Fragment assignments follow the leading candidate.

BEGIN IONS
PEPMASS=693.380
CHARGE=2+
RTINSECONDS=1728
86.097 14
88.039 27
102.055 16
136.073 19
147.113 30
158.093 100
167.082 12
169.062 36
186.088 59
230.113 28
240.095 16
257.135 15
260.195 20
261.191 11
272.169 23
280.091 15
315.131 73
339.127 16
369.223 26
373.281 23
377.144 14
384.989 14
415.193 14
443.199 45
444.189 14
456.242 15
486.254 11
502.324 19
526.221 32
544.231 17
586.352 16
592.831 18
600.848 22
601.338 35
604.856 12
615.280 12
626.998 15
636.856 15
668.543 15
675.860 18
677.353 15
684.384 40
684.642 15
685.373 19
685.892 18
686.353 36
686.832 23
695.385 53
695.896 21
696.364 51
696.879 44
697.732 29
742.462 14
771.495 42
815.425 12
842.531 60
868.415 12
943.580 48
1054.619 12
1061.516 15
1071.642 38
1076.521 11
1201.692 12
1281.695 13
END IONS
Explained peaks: 86.097 -> L/I immonium, 102.055 -> E immonium, 147.113 -> y1+, 158.093 -> a2+, 169.062 -> b2-NH3+, 186.088 -> b2+, 230.113 -> int QT, 260.195 -> y2+, 315.131 -> b3+, 373.281 -> y3+, 502.324 -> y4+, 526.221 -> b5-H2O+, 544.231 -> b5+, 600.848 -> y11++, 615.280 -> b6+, 684.384 -> parent-H2O++, 771.495 -> y7+, 842.531 -> y8+, 943.580 -> y9+, 1054.619 -> y10-NH3+, 1071.642 -> y10+
Candidate sequences: {"NAEQTAGLVELLK": 0.99}
PTMs: none
Matched intensity: 46%
Cleavages seen: 9 of 12
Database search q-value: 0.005
From protein: Aconitate hydratase B (acnB, Q88KF1)
Cleavage: one end was not made by the enzyme
Residues whose order the peaks leave open: N1-A2, G7-V9

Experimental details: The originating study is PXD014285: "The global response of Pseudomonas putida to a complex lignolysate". The specimen is from Pseudomonas putida KT2440. Conditions of this sample: strain: KT2440; material: cell pellet; time: 10 hours. Digestion protease: trypsin. Recorded on 6550 iFunnel Q-TOF LC/MS.